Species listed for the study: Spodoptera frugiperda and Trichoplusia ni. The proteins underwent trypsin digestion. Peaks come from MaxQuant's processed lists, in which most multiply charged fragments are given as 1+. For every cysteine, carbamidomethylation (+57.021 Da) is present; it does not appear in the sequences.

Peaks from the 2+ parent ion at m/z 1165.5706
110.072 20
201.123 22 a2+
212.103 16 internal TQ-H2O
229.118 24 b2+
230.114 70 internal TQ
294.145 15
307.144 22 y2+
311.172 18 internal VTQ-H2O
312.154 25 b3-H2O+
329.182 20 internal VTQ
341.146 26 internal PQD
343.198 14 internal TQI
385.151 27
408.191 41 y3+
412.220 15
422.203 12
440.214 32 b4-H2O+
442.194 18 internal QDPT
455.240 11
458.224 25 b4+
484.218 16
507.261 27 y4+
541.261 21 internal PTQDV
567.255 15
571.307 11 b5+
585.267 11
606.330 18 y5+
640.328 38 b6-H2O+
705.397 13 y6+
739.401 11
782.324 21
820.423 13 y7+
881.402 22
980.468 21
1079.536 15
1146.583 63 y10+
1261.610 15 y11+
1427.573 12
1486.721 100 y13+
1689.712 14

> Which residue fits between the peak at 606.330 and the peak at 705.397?
It works out to 99.067, which fits valine (V) (residue mass 99.068).

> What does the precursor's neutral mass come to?
Subtract 1.00728 from the m/z and multiply the result by 2: 2329.127 Da.

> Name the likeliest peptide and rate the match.
EVTQISWPQDPTQDVVVTCK (99%)